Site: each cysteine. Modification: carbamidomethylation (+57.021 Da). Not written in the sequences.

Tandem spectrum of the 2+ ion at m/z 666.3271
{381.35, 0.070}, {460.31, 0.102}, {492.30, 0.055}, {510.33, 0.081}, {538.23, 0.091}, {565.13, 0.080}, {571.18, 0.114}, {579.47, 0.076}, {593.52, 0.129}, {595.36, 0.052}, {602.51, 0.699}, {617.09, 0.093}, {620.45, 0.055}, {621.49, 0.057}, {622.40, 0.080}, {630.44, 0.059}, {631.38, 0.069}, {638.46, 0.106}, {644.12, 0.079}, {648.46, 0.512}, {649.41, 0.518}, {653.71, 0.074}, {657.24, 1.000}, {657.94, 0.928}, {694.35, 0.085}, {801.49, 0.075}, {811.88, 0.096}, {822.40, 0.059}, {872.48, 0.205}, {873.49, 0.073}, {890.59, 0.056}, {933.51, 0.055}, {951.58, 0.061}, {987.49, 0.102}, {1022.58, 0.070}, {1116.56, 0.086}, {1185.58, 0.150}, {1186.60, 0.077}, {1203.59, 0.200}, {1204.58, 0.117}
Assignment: KSEDAYKEAYK (prob. 0.99)
Theoretical neutral mass: 1330.6405 Da; Precursor mass error: -0.6 ppm; Residues whose order the peaks leave open: none
Peak labels:
657.24  precursor-H2O²⁺
602.51  y10²⁺
872.48  y7
1203.59  y10
1185.58  b10
593.52  b10²⁺ or y10-H2O²⁺
1204.58  y10+i
638.46  y5
987.49  y8
460.31  b4
1116.56  y9
694.35  b6
510.33  y4
801.49  y6
873.49  y7+i
381.35  y3
1022.58  b9
951.58  b8
822.40  b7
621.49  y5-NH3
492.30  y4-H2O
620.45  y5-H2O
933.51  b8-H2O

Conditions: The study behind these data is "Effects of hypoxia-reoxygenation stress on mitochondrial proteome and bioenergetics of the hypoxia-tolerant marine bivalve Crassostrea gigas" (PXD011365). Sample species: Magallana gigas. Sample conditions: material: gill mitochondria; extract: phosphoprotein-enriched mitochondrial proteins. Cleaved with trypsin. Fragment tolerance: 0.5 m/z.